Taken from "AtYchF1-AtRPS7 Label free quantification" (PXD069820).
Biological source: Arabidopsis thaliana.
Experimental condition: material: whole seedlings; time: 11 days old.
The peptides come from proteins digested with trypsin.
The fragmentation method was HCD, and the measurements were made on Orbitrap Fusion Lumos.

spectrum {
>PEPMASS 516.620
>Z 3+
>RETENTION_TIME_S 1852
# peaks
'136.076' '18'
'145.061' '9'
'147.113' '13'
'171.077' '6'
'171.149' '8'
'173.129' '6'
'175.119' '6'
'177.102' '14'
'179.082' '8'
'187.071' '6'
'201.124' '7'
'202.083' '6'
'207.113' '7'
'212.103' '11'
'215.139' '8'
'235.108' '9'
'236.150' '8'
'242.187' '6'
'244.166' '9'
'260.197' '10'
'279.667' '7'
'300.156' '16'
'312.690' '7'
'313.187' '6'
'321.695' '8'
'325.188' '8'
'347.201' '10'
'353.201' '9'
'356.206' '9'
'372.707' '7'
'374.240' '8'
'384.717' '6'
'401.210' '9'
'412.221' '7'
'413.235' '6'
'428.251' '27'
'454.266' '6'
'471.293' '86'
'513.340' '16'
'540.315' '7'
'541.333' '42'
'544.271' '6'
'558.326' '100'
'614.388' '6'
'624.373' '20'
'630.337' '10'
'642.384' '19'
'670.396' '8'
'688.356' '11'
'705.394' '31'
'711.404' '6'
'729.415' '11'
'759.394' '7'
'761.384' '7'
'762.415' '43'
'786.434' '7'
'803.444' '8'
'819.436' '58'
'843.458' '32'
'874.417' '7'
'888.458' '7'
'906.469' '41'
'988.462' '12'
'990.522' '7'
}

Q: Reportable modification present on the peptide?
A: No.

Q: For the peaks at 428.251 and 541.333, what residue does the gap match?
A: The interval measures 113.082 and matches leucine or isoleucine (L/I), residue mass 113.084.

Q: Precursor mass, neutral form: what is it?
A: The m/z less the proton mass (1.00728), all multiplied by 3, is 1546.838 Da.

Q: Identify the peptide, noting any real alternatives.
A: KIGEITSGGFSPNLK
Estimated confidence: confident, 99%

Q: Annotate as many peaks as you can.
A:
y1	147.113
y2	260.197
y3	374.240
y4	471.293
y4 2+	236.150
y5	558.326
y5 2+	279.667
y6	705.394
y6 2+	353.201
y7	762.415
y8	819.436
y9	906.469
b2	242.187
b4	428.251
b5	541.333
b6	642.384
b6 2+	321.695
b7	729.415
b8	786.434
b9	843.458
b10	990.522
y4-NH3	454.266
y5-H2O	540.315
y7-H2O 2+	372.707
y9-H2O	888.458
b6-H2O	624.373
b6-H2O 2+	312.690
b7-H2O	711.404
b7-H2O 2+	356.206
b8-H2O 2+	384.717
a5	513.340
a6	614.388
internal SG	145.061
internal GE	187.071
internal SGG	202.083
internal FS-CO	207.113
internal PN	212.103
internal IT	215.139
internal FS	235.108
internal IGE	300.156
internal PNL	325.188
internal SPNL	412.221